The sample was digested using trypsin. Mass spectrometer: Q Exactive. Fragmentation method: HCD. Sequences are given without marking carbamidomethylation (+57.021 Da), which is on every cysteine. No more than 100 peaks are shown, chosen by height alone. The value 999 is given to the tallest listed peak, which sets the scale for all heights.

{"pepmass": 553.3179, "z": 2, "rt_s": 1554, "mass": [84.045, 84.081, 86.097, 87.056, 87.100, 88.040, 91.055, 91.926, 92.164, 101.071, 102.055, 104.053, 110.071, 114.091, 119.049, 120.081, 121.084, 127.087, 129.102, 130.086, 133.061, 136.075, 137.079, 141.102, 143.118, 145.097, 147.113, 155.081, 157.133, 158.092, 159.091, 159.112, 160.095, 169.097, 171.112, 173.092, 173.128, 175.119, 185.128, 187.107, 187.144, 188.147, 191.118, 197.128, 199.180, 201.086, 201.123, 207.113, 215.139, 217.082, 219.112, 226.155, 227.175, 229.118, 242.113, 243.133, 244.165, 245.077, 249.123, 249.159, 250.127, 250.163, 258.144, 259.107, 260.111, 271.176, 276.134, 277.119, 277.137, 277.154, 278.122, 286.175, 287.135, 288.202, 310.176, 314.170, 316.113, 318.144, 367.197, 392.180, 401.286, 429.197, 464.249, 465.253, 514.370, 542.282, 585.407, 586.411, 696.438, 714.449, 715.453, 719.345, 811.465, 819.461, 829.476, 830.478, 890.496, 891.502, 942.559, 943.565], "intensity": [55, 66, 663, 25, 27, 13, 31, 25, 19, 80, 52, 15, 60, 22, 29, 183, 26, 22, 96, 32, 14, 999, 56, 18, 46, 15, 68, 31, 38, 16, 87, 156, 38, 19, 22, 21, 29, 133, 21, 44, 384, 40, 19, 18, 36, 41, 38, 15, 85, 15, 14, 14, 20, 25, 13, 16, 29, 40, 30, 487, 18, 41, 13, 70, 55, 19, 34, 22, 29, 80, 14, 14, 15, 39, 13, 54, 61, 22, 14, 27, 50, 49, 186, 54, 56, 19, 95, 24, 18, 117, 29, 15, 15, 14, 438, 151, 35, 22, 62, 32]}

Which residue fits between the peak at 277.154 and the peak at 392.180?
The peaks are 115.026 apart, matching aspartate (D) with residue mass 115.027.

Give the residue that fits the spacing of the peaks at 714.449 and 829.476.
The two peaks differ by 115.027; this matches aspartate (D), residue mass 115.027.

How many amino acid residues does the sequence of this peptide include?
The peptide has 9 residues.

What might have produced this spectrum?
YLDEALIIR
Posterior probability: 99%

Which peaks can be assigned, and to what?
136.08 imm Y, 86.10 imm L/I, 249.16 a2, 829.48 y7, 830.48 y7+i, 175.12 y1, 714.45 y6, 585.41 y5, 277.15 b2, 942.56 y8, 316.11 internal DEA, 137.08 imm Y+i, 514.37 y4, 84.05 imm E-18, 314.17 internal EAL, 102.06 imm E, 401.29 y3, 429.20 internal LDEA, 250.16 a2+i, 201.09 internal EA, 245.08 internal DE, 288.20 y2, 201.12 internal LD-28, 157.13 internal AL-28, 199.18 internal LI-28, 943.57 y8+i, 715.45 y6+i, 87.10 imm L/I+i, 392.18 b3, 229.12 internal LD, 586.41 y5+i, 173.09 internal EA-28, 185.13 internal AL, 227.18 internal LI, 271.18 y2-17, 696.44 y6-18, 158.09 y1-17, 811.47 y7-18, 217.08 internal DE-28, 88.04 imm D

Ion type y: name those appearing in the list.
y1, y2, y3, y4, y5, y6, y7 and y8.

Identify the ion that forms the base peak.
m/z 136.075 is imm Y: the immonium ion of tyrosine.